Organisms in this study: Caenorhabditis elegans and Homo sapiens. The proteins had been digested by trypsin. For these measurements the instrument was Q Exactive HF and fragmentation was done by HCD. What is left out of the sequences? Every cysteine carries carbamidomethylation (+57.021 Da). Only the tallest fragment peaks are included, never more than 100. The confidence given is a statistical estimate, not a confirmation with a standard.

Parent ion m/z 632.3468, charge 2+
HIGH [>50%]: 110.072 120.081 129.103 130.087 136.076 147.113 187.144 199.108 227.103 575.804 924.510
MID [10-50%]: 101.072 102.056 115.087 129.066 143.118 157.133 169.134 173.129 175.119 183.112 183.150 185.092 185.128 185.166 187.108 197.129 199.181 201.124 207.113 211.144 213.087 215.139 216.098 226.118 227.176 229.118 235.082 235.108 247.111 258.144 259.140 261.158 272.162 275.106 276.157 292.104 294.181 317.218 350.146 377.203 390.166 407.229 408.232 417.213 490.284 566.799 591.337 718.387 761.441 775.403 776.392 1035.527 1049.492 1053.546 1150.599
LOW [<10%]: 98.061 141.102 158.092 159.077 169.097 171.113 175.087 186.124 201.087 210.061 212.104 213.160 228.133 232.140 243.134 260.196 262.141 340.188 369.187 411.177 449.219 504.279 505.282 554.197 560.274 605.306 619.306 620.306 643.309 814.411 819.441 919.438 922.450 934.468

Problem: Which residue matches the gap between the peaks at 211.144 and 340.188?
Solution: The step is 129.044; glutamine (Q) with deamidation has residue mass 129.043 and matches it.

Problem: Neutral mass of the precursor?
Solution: Neutral mass: 1262.679 Da; formula: (m/z − 1.00728) × 2.

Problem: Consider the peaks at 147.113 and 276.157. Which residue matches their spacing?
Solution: The peaks are 129.044 apart, matching glutamate (E) with residue mass 129.043.

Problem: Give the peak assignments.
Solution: y1 +K = 147.113 | y2 +E = 276.157 | y3 +T = 377.203 | y4 +L = 490.284 | y5 +T = 591.337 | y7 +GI = 761.441 | y8 +Y = 924.510 | y9 +Q[Deamidated] = 1053.546 | y10 +P = 1150.599 | y10 2+ = 575.804 | b2 +IP = 211.144 | b3 +Q[Deamidated] = 340.188 | b5 +YG = 560.274 | y1-H2O = 129.103 | y1-NH3 = 130.087 | y2-H2O = 258.144 | y9-H2O = 1035.527 | y10-H2O 2+ = 566.799 | a2 = 183.150 | int. GIT = 272.162 | int. PQ[Deamidated]Y = 390.166 | E immonium = 102.056 | Y immonium = 136.076

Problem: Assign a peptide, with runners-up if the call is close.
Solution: IPQ[Deamidated]YGITLTEK (high)

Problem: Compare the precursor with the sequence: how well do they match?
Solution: Expected m/z 632.3452; deviation +2.6 ppm.

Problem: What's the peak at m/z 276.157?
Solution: mz=276.157; ion=y2; description=the last 2 residues (EK), charge 1+

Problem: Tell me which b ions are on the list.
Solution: b2, b3 and b5.